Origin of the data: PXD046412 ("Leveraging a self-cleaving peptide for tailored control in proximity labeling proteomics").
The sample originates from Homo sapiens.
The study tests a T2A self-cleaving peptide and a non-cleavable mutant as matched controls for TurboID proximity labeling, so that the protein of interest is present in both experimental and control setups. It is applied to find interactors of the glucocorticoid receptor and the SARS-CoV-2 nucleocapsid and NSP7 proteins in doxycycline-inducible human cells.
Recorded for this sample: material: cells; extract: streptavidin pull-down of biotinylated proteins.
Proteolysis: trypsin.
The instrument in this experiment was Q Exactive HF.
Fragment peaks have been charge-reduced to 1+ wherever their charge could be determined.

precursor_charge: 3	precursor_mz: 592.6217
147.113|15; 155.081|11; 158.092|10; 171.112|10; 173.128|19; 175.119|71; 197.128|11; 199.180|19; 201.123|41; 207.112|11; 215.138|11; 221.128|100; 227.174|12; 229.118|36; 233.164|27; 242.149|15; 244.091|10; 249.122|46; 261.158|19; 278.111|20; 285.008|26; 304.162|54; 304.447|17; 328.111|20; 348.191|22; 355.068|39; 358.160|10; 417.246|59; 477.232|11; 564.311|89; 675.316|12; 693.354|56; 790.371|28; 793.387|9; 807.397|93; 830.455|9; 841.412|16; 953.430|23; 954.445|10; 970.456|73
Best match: TFVEESIYNEFLER - firm
Theoretical neutral mass: 1774.8414 Da
Mass error: +1.1 ppm
Matched intensity: 77%
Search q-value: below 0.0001
Protein's organism: Homo sapiens
Order not fixed by the main ion series: T1-F2, E5-I7
Matched peaks:
ion	m/z
y1-NH3+	158.092
int. SI-CO	173.128
y1+	175.119
int. SI	201.123
a2+	221.128
int. VE	229.118
int. FL-CO	233.164
int. NE	244.091
b2+	249.122
int. FL	261.158
int. YN	278.111
y2+	304.162
b3+	348.191
int. VEE	358.160
y3+	417.246
b4+	477.232
y4+	564.311
y5+	693.354
y6-NH3+	790.371
y6+	807.397
y7-NH3+	953.430
y7+	970.456